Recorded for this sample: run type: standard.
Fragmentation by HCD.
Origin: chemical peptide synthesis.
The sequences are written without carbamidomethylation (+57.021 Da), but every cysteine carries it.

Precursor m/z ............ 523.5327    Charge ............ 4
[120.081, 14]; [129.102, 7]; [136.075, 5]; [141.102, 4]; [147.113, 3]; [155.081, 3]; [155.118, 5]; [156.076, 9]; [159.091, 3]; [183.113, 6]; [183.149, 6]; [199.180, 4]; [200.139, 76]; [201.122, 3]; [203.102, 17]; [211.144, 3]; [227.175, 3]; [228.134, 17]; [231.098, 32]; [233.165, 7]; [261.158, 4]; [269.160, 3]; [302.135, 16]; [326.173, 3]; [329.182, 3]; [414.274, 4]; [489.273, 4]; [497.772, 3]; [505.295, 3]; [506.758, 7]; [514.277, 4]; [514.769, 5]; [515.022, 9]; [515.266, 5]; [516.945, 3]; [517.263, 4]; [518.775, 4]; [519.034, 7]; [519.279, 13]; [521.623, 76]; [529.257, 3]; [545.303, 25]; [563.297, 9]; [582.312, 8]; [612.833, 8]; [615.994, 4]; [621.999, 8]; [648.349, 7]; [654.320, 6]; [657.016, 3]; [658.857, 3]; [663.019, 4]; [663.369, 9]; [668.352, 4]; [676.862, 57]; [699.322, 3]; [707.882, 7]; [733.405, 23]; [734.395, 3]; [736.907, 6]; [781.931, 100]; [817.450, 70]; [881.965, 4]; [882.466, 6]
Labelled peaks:
| m/z | ion |
|---|---|
| 506.758 | y7 2+ |
| 563.297 | y8 2+ |
| 612.833 | y9 2+ |
| 648.349 | y10 2+ |
| 676.862 | y11 2+ |
| 733.405 | y12 2+ |
| 489.273 | y12 3+ |
| 781.931 | y13 2+ |
| 521.623 | y13 3+ |
| 817.450 | y14 2+ |
| 545.303 | y14 3+ |
| 881.965 | y15 2+ |
| 621.999 | y16 3+ |
| 228.134 | b2 |
| 329.182 | b3 |
| 529.257 | b5 |
| 668.352 | y11-NH3 2+ |
| 200.139 | a2 |
| 519.034 | prec-H2O 4+ |
| 519.279 | prec-NH3 4+ |
| 183.149 | internal-PL-CO |
| 203.102 | internal-TE-CO |
| 211.144 | internal-PL |
| 231.098 | internal-TE |
| 302.135 | internal-TEA |
| 159.091 | imm(W) |
| 882.466 | y15 2+ iso1 |
Possible peptides:
* NITEAPLGAVLHQWTERR: 99%
Calculated monoisotopic mass: 2090.1021 Da
Precursor error: -0.2 ppm
Bond coverage: 10 of 17
Stretches of unproven order: N1-I2, H12-R18